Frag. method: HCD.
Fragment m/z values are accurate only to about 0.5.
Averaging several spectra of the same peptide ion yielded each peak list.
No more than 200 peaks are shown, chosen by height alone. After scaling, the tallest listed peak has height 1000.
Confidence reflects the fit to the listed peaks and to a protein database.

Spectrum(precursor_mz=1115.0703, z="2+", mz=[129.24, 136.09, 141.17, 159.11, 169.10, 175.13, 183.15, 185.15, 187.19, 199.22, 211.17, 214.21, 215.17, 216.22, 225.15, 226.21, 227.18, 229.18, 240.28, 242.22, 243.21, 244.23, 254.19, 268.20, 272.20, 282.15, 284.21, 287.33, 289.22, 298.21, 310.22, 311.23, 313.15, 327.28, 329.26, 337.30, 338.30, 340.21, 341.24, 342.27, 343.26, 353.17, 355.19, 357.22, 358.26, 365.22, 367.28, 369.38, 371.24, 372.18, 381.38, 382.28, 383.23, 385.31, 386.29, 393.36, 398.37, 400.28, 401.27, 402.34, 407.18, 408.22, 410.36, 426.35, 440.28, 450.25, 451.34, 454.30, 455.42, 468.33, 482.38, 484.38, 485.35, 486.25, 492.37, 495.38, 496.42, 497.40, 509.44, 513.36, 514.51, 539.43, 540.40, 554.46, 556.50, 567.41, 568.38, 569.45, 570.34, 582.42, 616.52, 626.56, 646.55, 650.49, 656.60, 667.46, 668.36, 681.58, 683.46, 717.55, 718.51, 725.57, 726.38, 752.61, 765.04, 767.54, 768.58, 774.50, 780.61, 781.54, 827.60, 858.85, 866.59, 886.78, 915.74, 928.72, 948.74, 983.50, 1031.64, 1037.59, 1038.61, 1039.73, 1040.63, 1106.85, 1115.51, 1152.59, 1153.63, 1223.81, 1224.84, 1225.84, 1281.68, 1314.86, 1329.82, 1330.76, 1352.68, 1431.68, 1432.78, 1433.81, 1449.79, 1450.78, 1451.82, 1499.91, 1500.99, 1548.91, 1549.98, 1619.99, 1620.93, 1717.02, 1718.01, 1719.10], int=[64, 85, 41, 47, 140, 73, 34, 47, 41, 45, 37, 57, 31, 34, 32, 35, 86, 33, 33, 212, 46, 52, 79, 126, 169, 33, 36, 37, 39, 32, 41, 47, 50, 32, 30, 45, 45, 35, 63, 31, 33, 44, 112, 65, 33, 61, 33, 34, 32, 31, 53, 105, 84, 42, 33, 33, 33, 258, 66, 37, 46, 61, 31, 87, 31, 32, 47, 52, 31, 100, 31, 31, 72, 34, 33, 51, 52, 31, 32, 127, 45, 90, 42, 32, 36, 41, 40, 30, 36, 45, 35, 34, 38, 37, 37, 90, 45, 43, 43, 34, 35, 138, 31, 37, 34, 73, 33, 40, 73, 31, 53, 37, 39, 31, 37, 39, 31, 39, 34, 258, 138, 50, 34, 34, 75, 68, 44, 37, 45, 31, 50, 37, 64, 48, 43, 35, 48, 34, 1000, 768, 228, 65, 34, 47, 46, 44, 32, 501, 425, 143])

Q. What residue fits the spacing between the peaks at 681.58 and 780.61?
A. The two peaks differ by 99.03; this matches valine (V), residue mass 99.07.

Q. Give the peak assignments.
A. 1449.79 y13, 1450.78 y13 13C, 1717.02 y16, 1718.01 y16 13C, 1037.59 y9, 400.28 b4, 272.20 b3, 1038.61 y9 13C, 725.57 y13++, 513.36 b5, 382.28 b4-H2O, 136.09 imm(Y), 254.19 b3-H2O, 175.13 y1, 767.54 y6, 780.61 b8, 485.35 a5, 1152.59 y10, 401.27 b4 13C, 496.42 b5-NH3, 244.23 a3, 495.38 b5-H2O, 1281.68 y11, 159.11 b2, 451.34 y3, 338.30 y2, 514.51 b5 13C, 1153.63 y10 13C, 681.58 b7, 1352.68 y12, 141.17 b2-H2O, 866.59 y7, 752.61 a8, 1431.68 y13-H2O, 768.58 y6 13C, 781.54 b8 13C, 948.74 b10

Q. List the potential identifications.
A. SAIQLPAVPAEDGNVGQMLYR - 99%